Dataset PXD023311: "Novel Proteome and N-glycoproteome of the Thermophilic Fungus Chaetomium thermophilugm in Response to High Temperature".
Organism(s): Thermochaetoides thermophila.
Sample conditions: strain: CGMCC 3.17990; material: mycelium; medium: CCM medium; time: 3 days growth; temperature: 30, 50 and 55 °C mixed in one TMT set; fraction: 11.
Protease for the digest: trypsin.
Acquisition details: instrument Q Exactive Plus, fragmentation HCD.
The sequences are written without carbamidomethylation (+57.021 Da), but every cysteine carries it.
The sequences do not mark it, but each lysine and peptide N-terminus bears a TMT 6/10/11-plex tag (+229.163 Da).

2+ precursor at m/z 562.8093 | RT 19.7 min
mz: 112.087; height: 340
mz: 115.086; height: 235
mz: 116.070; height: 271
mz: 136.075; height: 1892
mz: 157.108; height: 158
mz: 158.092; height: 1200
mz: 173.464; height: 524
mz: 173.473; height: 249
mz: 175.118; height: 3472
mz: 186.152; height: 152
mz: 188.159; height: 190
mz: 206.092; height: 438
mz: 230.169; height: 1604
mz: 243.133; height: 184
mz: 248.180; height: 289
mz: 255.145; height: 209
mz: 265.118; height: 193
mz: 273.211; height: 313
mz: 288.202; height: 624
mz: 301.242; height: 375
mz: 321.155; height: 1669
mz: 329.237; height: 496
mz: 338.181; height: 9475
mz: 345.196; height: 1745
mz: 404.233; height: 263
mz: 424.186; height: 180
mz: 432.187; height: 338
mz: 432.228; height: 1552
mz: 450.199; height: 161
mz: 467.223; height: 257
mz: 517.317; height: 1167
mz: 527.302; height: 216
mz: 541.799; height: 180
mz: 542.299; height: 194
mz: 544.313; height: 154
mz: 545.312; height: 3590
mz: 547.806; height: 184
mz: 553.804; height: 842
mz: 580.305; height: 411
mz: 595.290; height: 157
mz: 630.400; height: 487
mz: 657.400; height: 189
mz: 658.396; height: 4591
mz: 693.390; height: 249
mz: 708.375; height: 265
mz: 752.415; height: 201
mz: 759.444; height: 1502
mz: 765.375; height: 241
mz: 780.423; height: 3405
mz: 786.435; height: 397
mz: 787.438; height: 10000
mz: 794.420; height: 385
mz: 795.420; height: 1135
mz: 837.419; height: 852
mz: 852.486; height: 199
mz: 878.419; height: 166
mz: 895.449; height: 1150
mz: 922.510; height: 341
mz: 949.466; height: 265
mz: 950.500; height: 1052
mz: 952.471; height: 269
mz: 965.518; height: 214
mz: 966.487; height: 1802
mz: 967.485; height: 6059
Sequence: DSILEYR
Conf.: confident
Chemical formula: C47[13C]4H82N11[15N]O16; Monoisotopic mass: 1123.6076 Da; Share of listed intensity explained: 72%; Cleavages seen: 6 of 6; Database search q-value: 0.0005; Precursor neutral mass: 1123.604 Da; Order not shown by the fragments: none
Interpreted peaks:
175.118 → y1
338.181 → y2
467.223 → y3
580.305 → y4
693.390 → y5
780.423 → y6
345.196 → b1
432.228 → b2
545.312 → b3
658.396 → b4
787.438 → b5
950.500 → b6
157.108 → y1-H2O
158.092 → y1-NH3
321.155 → y2-NH3
450.199 → y3-NH3
527.302 → b3-H2O
404.233 → a2
517.317 → a3
630.400 → a4
759.444 → a5
922.510 → a6
553.804 → precursor-H2O^2+
243.133 → int. LE
112.087 → imm R-NH3
136.075 → imm Y
230.169 → tag ion